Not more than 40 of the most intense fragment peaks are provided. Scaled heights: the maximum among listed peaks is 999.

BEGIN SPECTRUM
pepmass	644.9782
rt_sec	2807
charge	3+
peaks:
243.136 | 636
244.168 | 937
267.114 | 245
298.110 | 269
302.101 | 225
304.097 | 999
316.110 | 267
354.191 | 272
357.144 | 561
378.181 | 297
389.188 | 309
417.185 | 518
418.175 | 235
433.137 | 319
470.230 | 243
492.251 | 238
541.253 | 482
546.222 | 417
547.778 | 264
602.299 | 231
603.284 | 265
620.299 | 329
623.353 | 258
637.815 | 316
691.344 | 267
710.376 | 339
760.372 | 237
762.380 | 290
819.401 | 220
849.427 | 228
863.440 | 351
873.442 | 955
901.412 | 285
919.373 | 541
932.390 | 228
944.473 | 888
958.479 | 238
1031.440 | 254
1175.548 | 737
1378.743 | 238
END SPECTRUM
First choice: IEGDMIVC[Carbamidomethyl]AAYSHELPK - 99%
Modifications: carbamidomethylation on C8
Elemental formula: C84H133N21O27S2
Theoretical neutral mass: 1931.9121 Da
Precursor mass error: +0.3 ppm
Explained intensity: 46%
Bonds covered: 9 of 16
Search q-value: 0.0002
Observed mass: 1931.913 Da
Order not fixed by the main ion series: I1-E2, G3-M5, C8-A9, H13-L15, P16-K17
Marked peaks: {"243.136": "b2", "244.168": "y2", "304.097": "int GDM", "433.137": "int EGDM", "546.222": "b5", "623.353": "y5", "637.815": "y11^2", "710.376": "y6", "873.442": "y7", "901.412": "y16-18^2", "944.473": "y8", "1175.548": "y10"}

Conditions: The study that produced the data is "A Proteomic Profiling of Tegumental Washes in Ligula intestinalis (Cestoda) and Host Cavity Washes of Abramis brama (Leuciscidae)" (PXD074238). Recorded for this sample: extract: PBS wash with protease inhibitors. enzyme=trypsin. Recorded on timsTOF Pro.